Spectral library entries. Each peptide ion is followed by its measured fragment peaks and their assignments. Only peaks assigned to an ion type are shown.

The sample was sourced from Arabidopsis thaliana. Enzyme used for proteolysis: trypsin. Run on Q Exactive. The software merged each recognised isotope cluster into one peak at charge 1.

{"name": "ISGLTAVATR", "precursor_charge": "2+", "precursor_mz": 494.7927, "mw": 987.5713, "peak_mz": [158.092, 173.092, 173.128, 175.118, 183.112, 187.144, 201.123, 215.138, 240.134, 258.144, 343.233, 347.203, 371.228, 446.271, 517.308, 618.355, 731.439, 770.453, 788.461, 857.484, 875.493], "i": [1, 1, 21, 14, 3, 2, 16, 1, 17, 14, 9, 8, 2, 14, 33, 78, 9, 2, 84, 4, 100], "assignment": ["y1-NH3", "int. TA", "a2", "y1", "b2-H2O", "int. LT-CO", "b2", "int. LT", "b3-H2O", "b3", "a4", "y3", "b4", "y4", "y5", "y6", "y7", "y8-H2O", "y8", "y9-H2O", "y9"]}
Est. probability: 99%

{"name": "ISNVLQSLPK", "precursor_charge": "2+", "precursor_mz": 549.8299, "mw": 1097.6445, "peak_mz": [129.102, 130.086, 147.112, 173.128, 201.123, 226.154, 244.165, 297.155, 301.149, 315.164, 414.232, 444.281, 555.313, 572.336, 685.420, 784.489, 898.530, 967.555, 985.565], "i": [6, 7, 13, 13, 46, 5, 37, 13, 8, 5, 16, 13, 6, 11, 69, 23, 70, 11, 100], "assignment": ["y1-H2O", "y1-NH3", "y1", "a2", "b2", "y2-H2O", "y2", "b3-H2O", "int. SNV", "b3", "b4", "y4", "y5-NH3", "y5", "y6", "y7", "y8", "y9-H2O", "y9"]}
Est. probability: 99%